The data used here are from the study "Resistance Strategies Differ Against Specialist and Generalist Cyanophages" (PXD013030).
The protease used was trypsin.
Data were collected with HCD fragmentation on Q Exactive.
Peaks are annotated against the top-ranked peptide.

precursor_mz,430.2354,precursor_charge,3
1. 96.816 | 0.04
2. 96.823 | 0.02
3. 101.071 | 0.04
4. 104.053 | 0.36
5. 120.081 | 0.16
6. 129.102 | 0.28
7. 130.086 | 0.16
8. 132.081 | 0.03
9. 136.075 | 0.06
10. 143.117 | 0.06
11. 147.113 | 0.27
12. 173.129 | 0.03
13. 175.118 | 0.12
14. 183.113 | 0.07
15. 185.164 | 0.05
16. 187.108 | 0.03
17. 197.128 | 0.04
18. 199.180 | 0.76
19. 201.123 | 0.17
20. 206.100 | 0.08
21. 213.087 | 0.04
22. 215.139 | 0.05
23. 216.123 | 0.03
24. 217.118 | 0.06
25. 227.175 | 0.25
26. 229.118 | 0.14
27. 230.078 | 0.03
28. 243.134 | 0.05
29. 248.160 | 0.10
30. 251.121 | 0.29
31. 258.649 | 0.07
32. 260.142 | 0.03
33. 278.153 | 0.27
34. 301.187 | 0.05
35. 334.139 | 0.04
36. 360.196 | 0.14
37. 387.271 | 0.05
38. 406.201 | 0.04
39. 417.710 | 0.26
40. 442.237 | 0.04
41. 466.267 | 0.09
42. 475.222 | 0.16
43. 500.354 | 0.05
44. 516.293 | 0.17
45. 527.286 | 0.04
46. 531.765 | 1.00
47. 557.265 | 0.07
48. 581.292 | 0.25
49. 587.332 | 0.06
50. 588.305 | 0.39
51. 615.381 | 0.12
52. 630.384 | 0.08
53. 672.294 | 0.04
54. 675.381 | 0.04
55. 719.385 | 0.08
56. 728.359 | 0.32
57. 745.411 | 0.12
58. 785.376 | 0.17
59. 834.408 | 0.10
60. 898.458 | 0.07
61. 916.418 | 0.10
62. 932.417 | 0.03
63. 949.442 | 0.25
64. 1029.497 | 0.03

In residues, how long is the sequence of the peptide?
11 residues.

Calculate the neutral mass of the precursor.
The value is 1287.684 Da, the product of (m/z − 1.00728) and 3.

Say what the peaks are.
531.77 y9++ | 199.18 a2 | 588.31 y10++ | 104.05 immonium M | 129.10 y1-H2O | 278.15 y2 | 147.11 y1 | 417.71 y7++ | 227.18 b2 | 949.44 y8 | 201.12 int. LD-CO | 475.22 y8++ | 130.09 y1-NH3 | 229.12 int. LD | 360.20 y6++ | 834.41 y7 | 719.39 y6 | 442.24 int. GRVE | 260.14 y2-H2O | 932.42 y8-NH3

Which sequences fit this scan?
ILLDDGRVEMK
Est. probability: 99%

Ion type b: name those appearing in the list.
b2.

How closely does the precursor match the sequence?
theoretical_mz=430.2358; error=-1.0 ppm.

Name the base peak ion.
The ion observed at m/z 531.765 is y9++. It represents the last 9 residues (LDDGRVEMK), charge 2+.